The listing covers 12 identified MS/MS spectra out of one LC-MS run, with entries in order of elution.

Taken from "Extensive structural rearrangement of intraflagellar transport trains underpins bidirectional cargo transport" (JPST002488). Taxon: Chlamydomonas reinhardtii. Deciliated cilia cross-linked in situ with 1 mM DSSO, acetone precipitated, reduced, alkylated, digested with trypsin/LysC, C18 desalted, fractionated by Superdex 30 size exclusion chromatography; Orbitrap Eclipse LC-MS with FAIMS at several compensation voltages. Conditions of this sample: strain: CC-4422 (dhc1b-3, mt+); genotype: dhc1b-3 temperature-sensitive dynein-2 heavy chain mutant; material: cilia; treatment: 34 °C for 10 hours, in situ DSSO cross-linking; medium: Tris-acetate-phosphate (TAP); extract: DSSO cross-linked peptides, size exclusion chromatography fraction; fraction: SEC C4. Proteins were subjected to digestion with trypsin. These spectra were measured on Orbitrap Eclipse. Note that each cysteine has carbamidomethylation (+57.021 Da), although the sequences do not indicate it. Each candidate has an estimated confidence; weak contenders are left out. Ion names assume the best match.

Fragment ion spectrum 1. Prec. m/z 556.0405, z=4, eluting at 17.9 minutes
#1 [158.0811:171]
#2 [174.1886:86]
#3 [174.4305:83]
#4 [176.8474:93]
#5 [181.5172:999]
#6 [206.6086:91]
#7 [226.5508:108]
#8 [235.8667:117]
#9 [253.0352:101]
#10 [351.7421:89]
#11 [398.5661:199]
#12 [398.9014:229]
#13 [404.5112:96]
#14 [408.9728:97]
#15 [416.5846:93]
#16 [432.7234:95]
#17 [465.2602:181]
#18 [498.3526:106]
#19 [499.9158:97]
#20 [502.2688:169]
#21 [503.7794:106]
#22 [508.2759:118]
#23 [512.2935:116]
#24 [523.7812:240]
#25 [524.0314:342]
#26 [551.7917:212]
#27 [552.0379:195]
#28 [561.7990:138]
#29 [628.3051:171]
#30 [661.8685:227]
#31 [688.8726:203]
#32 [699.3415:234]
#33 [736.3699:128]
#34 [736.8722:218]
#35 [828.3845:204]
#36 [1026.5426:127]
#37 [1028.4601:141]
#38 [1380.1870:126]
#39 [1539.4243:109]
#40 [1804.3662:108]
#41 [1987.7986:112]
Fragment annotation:
524.0314,y20⁴⁺+i
523.7812,y20⁴⁺
699.3415,b7
398.9014,y11³⁺+i
661.8685,y12²⁺
828.3845,b8
688.8726,y13-NH3²⁺
398.5661,y11³⁺
465.2602,y13³⁺
628.3051,b6
1028.4601,b10
508.2759,y14³⁺
512.2935,y9²⁺
503.7794,y9-NH3²⁺
Peptide: ERAAAEAEAEAVGRPVERPGR - high

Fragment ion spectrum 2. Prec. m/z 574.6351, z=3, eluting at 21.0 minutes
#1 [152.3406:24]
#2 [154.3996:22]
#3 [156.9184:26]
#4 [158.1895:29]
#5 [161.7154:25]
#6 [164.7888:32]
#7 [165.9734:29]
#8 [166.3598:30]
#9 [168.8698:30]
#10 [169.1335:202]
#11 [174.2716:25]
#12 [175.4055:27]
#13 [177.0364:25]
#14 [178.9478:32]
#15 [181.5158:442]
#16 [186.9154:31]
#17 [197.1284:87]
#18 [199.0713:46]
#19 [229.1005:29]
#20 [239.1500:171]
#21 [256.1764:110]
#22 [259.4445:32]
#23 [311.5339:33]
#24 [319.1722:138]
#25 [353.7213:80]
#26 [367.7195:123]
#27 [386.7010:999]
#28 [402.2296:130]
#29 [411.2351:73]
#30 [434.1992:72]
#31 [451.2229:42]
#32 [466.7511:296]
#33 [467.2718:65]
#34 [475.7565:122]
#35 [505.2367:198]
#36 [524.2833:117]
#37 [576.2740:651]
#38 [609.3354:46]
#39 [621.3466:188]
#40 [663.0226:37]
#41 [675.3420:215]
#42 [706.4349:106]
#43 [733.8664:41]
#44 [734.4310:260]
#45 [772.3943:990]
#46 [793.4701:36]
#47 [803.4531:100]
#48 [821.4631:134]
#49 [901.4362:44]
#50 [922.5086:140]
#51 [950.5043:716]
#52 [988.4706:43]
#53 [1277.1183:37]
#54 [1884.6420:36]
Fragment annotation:
386.7010,y8²⁺
772.3943,y8
950.5043,b10
576.2740,y6
466.7511,b10-H2O²⁺
734.4310,b8
675.3420,y7
169.1335,internal PV-CO
505.2367,y5
621.3466,b7
239.1500,b2-NH3
922.5086,a10
319.1722,y3
821.4631,b9
402.2296,b9-H2O²⁺
367.7195,b8²⁺
475.7565,b10²⁺
524.2833,b11²⁺
256.1764,b2
706.4349,a8
803.4531,b9-H2O
197.1284,internal PV
411.2351,b9²⁺
434.1992,y4
467.2718,b5
609.3354,b13²⁺
901.4362,y9
988.4706,y10
451.2229,y9²⁺
733.8664,y16²⁺
793.4701,a9
Peptide: VRPGGPGLSEPVAADSGR - very high

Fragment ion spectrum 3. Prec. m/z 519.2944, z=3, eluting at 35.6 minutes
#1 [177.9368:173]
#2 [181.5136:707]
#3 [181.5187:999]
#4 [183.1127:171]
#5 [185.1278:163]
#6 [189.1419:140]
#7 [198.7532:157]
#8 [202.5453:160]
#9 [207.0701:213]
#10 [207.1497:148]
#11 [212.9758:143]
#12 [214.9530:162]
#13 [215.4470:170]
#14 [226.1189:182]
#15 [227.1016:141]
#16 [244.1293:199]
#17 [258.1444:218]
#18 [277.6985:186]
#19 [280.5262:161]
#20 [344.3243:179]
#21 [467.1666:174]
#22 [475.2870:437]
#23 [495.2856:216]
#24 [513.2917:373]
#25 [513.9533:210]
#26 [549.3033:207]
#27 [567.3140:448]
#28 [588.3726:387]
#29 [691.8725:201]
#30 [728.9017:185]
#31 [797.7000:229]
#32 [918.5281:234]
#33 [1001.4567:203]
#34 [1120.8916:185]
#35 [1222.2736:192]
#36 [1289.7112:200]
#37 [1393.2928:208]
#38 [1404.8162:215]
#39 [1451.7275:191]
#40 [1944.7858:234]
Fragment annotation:
567.3140,b5
475.2870,y4
588.3726,y5
513.2917,precursor-H2O³⁺
918.5281,y8
258.1444,y2-NH3
495.2856,y9²⁺
549.3033,b5-H2O
183.1127,a2
Peptide: (pyro)-QVDKLASDKLSLQK - high

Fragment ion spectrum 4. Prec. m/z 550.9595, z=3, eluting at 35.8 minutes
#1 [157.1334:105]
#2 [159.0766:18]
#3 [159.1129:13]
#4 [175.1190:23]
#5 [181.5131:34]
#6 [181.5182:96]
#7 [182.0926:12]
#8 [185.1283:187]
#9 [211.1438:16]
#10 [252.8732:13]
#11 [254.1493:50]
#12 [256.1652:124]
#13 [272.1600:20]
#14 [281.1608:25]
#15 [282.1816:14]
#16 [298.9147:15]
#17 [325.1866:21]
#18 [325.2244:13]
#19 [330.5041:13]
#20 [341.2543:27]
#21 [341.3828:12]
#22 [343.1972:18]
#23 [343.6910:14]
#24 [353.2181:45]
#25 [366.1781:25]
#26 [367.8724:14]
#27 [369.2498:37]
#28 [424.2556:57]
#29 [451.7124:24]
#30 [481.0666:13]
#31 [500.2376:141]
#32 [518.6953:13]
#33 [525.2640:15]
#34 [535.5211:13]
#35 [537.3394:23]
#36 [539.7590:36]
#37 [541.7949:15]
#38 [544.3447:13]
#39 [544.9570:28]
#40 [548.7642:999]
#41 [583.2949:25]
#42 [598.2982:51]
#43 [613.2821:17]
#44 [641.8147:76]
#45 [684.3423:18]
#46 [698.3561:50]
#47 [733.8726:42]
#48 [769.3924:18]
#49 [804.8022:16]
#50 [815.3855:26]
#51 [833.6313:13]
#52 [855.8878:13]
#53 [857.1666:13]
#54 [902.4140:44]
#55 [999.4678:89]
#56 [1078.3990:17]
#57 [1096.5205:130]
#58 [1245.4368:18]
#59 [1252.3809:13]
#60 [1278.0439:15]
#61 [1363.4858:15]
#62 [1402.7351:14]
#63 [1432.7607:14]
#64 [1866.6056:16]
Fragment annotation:
548.7642,y10²⁺
185.1283,b2
500.2376,y9²⁺
1096.5205,y10
256.1652,b3
157.1334,a2
999.4678,y9
641.8147,y12²⁺
598.2982,y11²⁺
698.3561,y13²⁺
254.1493,internal ALS-H2O
902.4140,y8
733.8726,y14²⁺
369.2498,b4
539.7590,y10-H2O²⁺
544.9570,precursor-H2O³⁺
341.2543,a4
815.3855,y7
583.2949,y5
451.7124,y8²⁺
537.3394,b6-H2O
175.1190,y1
272.1600,internal ALS
769.3924,y15²⁺
343.1972,internal AALS
684.3423,y6
Peptide: LAALSVPPSMTHAAER - very high

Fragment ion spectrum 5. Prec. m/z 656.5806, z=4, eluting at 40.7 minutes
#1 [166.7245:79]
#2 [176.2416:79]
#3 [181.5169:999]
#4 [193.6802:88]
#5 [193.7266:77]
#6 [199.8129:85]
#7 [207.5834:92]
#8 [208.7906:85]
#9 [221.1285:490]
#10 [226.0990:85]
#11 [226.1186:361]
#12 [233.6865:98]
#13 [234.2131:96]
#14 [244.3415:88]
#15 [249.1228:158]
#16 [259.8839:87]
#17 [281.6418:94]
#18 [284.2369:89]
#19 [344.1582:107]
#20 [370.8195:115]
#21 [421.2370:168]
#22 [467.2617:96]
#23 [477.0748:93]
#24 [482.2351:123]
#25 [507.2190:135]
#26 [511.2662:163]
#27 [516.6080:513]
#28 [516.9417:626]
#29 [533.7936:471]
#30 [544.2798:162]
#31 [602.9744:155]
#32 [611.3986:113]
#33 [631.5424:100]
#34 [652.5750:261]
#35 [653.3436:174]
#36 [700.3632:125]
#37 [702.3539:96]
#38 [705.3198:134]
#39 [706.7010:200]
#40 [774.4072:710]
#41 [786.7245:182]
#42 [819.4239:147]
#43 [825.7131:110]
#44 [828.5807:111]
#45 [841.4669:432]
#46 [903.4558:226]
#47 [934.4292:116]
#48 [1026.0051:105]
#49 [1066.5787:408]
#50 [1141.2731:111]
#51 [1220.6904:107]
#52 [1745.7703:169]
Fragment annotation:
774.4072,y13²⁺
516.9417,y13³⁺+i
516.6080,y13³⁺
221.1285,a2
533.7936,y9²⁺
841.4669,y7
1066.5787,y9
903.4558,y16²⁺
653.3436,y11-NH3²⁺
421.2370,y7²⁺
249.1228,b2
507.2190,b5
705.3198,b7
482.2351,internal PQQQ
Peptide: TFSGNPTISGNPQQQPQPFHITAR - high

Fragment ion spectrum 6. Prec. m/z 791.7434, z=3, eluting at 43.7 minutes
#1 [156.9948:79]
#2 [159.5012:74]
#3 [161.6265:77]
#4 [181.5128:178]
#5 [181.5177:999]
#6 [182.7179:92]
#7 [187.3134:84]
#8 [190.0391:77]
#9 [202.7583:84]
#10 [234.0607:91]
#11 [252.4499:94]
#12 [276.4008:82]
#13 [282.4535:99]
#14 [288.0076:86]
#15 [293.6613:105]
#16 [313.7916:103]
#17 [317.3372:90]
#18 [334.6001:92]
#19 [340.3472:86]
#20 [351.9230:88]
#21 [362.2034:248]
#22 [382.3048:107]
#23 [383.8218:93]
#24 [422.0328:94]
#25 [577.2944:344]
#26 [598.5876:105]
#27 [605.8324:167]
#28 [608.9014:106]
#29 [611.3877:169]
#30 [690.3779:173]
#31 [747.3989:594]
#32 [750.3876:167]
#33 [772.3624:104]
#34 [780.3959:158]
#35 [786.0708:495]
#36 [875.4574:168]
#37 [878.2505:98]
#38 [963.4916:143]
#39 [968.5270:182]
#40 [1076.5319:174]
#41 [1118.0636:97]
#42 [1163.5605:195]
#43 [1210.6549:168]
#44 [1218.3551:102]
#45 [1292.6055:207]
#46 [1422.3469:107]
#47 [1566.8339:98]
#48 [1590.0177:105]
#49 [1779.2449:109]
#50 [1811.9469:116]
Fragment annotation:
747.3989,y8
786.0708,precursor-NH3³⁺
577.2944,y6
362.2034,y4
1292.6055,y13
1163.5605,y12
968.5270,b9
1076.5319,y11
690.3779,y7
611.3877,b6
1210.6549,b11
875.4574,y9
605.8324,b11²⁺
Peptide: KLAINAWGNLESNSQGLSQGSAK - high

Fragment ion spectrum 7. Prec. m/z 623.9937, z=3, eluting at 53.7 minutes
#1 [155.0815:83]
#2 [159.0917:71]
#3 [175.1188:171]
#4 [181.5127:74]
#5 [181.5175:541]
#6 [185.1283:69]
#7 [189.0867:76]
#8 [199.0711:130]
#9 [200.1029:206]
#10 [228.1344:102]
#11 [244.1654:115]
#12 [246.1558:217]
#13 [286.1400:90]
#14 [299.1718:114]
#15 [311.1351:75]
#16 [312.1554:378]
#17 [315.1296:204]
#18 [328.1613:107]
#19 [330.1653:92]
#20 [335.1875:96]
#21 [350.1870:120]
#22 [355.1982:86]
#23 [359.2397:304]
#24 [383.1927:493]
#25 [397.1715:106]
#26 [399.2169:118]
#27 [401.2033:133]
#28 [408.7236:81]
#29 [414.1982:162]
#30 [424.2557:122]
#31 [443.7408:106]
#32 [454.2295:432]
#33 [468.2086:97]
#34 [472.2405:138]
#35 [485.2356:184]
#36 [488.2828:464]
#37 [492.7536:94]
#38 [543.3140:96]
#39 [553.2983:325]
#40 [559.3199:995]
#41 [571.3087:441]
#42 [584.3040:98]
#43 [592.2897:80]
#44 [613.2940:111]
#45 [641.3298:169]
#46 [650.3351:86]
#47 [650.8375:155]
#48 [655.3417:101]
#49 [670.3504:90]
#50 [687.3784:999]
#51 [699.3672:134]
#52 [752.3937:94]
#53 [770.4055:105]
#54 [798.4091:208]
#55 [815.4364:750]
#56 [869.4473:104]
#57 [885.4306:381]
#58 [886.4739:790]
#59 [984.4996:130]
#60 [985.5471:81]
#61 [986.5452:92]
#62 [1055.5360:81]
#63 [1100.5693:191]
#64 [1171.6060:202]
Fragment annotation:
687.3784,y6
559.3199,y5
886.4739,y8
815.4364,y7
383.1927,b4-H2O
488.2828,y4
571.3087,b6
454.2295,b5-H2O
885.4306,b9
312.1554,b3-H2O
553.2983,b6-H2O
359.2397,y3
246.1558,y2
798.4091,y7-NH3
200.1029,internal QA
315.1296,internal QAD
1171.6060,y11
1100.5693,y10
175.1188,y1
641.3298,y12-H2O²⁺
414.1982,internal VQAD
472.2405,b5
699.3672,b7
401.2033,b4
199.0711,b2-H2O
984.4996,b10
399.2169,y7-H2O²⁺
299.1718,internal AVQ
328.1613,internal AQQ
443.7408,y8²⁺
770.4055,b8
869.4473,y8-NH3
228.1344,internal VQ
543.3140,a6
335.1875,y6-H2O²⁺
752.3937,b8-H2O
330.1653,b3
986.5452,y9+i
670.3504,y6-NH3
286.1400,internal ADV
650.3351,y12²⁺
985.5471,y9
1055.5360,b11
189.0867,a2
185.1283,internal LA
Peptide: ESLAAVQADVAQQAELAR - very high

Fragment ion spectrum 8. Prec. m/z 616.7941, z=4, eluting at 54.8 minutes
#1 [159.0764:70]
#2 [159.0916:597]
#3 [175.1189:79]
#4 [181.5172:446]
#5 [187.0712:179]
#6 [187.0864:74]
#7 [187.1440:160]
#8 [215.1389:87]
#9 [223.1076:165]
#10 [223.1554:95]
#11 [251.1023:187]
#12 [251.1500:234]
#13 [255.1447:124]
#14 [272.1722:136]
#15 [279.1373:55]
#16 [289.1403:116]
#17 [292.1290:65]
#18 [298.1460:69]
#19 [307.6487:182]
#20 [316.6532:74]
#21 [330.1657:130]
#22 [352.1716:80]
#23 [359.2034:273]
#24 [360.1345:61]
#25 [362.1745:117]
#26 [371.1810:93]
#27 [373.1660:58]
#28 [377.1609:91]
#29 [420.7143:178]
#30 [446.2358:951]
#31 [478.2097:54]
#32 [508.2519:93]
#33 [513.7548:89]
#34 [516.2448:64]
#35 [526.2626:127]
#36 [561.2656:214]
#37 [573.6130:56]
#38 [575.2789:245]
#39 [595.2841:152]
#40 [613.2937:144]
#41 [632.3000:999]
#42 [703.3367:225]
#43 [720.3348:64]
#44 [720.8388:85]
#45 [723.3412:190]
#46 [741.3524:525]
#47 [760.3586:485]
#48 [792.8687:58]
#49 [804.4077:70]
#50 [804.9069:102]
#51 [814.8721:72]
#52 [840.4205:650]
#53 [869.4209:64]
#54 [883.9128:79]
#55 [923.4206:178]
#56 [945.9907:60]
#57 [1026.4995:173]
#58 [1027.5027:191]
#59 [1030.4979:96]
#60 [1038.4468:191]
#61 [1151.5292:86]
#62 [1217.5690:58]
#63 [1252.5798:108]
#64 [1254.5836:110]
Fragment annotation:
632.3000,y6
446.2358,y4
840.4205,b8
159.0916,imm W
741.3524,b7
760.3586,y8
359.2034,y3
575.2789,y5
251.1500,b2
703.3367,y7
1027.5027,b9+i
1038.4468,y10
723.3412,b7-H2O
307.6487,y6-H2O²⁺
187.0712,internal GE
420.7143,b8²⁺
923.4206,y9
1026.4995,b9
187.1440,internal TI-CO
595.2841,b6-H2O
613.2937,b6
272.1722,y2
330.1657,internal TID
526.2626,b5
255.1447,y2-NH3
362.1745,b7-H2O²⁺
1252.5798,y12
223.1554,a2
371.1810,b7²⁺
508.2519,b5-H2O
513.7548,b9²⁺
215.1389,internal TI
1151.5292,y11
352.1716,y7²⁺
175.1189,y1
316.6532,y6²⁺
159.0764,internal GE-CO
298.1460,b6-H2O²⁺
292.1290,internal YGA
516.2448,internal WTID
373.1660,internal WW
279.1373,y5-H2O²⁺
Peptide: HLSSTSQVWWTIDYGAGESSPR - very high

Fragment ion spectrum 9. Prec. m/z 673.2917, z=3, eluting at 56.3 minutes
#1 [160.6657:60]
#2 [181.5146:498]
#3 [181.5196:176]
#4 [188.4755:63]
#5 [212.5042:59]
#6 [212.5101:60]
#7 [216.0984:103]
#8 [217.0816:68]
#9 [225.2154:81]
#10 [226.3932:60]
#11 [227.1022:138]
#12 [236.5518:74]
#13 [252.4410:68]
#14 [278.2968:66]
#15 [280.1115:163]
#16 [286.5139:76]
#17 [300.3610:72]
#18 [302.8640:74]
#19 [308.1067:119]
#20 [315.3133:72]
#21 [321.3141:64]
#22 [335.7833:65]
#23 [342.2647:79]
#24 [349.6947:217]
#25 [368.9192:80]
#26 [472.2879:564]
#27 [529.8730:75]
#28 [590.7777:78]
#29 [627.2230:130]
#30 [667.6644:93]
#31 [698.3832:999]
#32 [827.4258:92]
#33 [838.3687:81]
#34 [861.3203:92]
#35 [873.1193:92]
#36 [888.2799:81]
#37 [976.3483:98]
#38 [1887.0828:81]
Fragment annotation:
698.3832,y6
472.2879,y4
349.6947,y6²⁺
280.1115,a2
227.1022,internal EP
627.2230,b5
308.1067,b2
216.0984,internal TN
976.3483,b8
827.4258,y7
861.3203,b7
217.0816,internal DT
Peptide: CFFGDYADTNEPEPSLR - high

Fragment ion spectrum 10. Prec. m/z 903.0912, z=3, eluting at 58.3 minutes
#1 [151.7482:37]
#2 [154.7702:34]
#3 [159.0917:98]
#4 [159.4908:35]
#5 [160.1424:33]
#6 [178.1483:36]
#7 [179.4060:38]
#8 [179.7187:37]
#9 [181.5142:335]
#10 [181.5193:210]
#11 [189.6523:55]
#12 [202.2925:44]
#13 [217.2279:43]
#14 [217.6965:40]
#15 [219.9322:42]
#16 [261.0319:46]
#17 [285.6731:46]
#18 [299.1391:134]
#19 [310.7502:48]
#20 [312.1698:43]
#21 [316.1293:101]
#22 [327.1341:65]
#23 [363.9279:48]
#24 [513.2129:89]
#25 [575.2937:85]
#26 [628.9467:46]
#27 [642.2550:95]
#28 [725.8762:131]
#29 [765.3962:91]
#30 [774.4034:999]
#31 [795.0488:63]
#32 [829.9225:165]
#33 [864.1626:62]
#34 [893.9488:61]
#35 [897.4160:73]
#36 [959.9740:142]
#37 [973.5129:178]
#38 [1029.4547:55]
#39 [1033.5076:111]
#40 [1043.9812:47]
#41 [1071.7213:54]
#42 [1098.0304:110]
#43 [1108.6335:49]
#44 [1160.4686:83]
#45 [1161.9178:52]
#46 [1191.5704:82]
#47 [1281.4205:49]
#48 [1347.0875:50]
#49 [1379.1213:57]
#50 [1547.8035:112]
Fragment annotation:
774.4034,y14²⁺
973.5129,y8
829.9225,y15-NH3²⁺
959.9740,y17²⁺
299.1391,a2
725.8762,y13²⁺
1547.8035,y14
1033.5076,y18²⁺
1098.0304,y19²⁺
316.1293,internal WE
159.0917,imm W
642.2550,b4
765.3962,y14-H2O²⁺
513.2129,b3
575.2937,internal PPSGVH
1160.4686,b8
897.4160,precursor-NH3³⁺
327.1341,b2
893.9488,y16-H2O²⁺
Peptide: YYWEFNEQPPSGVHPQETLMVR - high

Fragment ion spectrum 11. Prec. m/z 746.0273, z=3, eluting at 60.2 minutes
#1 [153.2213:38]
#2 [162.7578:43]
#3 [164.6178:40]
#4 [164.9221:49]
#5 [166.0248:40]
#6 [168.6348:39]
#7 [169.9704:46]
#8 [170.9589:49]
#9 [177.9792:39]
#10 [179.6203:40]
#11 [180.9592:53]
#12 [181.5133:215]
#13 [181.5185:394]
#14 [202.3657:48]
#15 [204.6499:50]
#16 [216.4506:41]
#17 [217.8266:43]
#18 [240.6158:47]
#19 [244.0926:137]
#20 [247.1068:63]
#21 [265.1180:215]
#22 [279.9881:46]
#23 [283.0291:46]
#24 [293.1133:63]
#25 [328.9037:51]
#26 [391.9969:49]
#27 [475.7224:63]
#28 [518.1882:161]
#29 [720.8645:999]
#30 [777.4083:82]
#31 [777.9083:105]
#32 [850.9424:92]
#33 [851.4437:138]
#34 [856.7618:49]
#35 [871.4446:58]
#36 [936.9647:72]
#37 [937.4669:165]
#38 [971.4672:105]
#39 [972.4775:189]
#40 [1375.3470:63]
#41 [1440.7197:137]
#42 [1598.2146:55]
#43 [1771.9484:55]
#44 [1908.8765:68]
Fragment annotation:
720.8645,y13²⁺
265.1180,a2
972.4775,y18²⁺
518.1882,b5-H2O
851.4437,y15²⁺+i
244.0926,internal AGD
1440.7197,y13
777.9083,y14²⁺+i
971.4672,y8
850.9424,y15²⁺
777.4083,y14²⁺
936.9647,y17²⁺
293.1133,b2
Peptide: EYAGDFLPGTTISHAWSVER - high

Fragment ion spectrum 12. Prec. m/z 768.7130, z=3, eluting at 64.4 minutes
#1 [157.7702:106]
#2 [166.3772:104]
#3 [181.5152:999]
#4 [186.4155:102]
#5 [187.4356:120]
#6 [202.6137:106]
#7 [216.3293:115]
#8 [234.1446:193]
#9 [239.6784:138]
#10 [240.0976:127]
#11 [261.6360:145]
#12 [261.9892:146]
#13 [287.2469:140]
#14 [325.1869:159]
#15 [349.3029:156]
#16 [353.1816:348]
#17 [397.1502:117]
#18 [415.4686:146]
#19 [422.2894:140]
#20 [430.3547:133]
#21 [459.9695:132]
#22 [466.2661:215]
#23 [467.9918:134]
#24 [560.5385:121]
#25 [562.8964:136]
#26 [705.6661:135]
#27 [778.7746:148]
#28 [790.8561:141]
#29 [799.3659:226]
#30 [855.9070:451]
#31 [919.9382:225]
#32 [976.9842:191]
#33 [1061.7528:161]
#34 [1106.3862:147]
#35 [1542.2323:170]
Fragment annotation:
855.9070,y14²⁺
353.1816,b3
799.3659,y13²⁺
919.9382,y15²⁺
466.2661,b4
234.1446,y2
325.1869,a3
790.8561,y13-NH3²⁺
240.0976,b2
Peptide: (pyro)-QQLLQLQQDDGRTYWVDSK - high